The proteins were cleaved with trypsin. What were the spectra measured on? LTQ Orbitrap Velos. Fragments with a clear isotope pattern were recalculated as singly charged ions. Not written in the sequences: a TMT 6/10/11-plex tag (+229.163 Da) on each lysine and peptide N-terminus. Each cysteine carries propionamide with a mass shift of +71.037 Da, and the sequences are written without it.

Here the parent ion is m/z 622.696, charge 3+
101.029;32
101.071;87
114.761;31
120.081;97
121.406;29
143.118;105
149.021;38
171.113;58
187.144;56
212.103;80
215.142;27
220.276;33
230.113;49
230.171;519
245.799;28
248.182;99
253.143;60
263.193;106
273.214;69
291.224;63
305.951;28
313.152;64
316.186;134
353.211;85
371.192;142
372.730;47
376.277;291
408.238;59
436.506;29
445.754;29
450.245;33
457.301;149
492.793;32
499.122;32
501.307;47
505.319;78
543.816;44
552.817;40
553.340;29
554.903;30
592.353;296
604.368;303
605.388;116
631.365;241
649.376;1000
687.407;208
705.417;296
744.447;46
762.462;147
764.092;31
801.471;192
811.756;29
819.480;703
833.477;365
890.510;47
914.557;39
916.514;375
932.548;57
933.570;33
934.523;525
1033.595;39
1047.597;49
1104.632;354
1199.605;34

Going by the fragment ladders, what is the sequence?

The precursor is at m/z 622.696, its charge is 3+, and its neutral mass is 1865.066 Da.

y series, reading in from the C-terminus, initial value water plus a proton (19.018):
y1 376.277: +357.259 = K(+229.16)
y2 505.319: +129.042 = possibly E
y3 592.353: +87.034 = S
y4 649.376: +57.023 = G
y5 762.462: +113.086 = L/I
y6 819.480: +57.018 = G
Last y ion to whole peptide (MH+): 1046.59 = a gap (residues unknown)

The b-ion series, read from the N-terminus, with a start of 1.007 (one proton):
b2 457.301: +456.294 = a gap that could be A + R, or L/I + N, or Q + V, after taking off the terminal +229.16
b3 604.368: +147.067 = F
b4 705.417: +101.049 = T
b5 833.477: +128.060 = Q
b6 934.523: +101.046 = T
b7 1047.597: +113.074 = L/I
b8 1104.632: +57.035 = G

That gives [456.294]FTQTLGLGS[129.042]K; these steps do not settle the rest. L is written for L/I.

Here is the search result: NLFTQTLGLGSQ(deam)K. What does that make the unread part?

(tmt)-NL accounts for the 456.294 gap (calc. 456.290).
Q(deam) accounts for the 129.042 gap (calc. 129.043).
Calculated mass 1865.066 Da; observed 1865.066 Da.

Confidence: 0.99
Ions assigned:
m/z 101.071: Q immonium
m/z 120.081: F immonium
m/z 143.118: internal-LG-CO
m/z 171.113: internal-LG
m/z 187.144: internal-TL-CO
m/z 212.103: internal-TQ-H2O
m/z 215.142: internal-TL
m/z 230.113: internal-TQ
m/z 230.171: cleaved tag
m/z 316.186: y4-H2O++
m/z 372.730: y5-H2O++
m/z 376.277: y1
m/z 457.301: b2
m/z 505.319: y2
m/z 592.353: y3
m/z 604.368: b3
m/z 631.365: y4-H2O
m/z 649.376: y4
m/z 687.407: b4-H2O
m/z 705.417: b4
m/z 744.447: y5-H2O
m/z 762.462: y5
m/z 801.471: y6-H2O
m/z 819.480: y6
m/z 833.477: b5
m/z 914.557: y7-H2O
m/z 916.514: b6-H2O
m/z 934.523: b6
m/z 1047.597: b7
m/z 1104.632: b8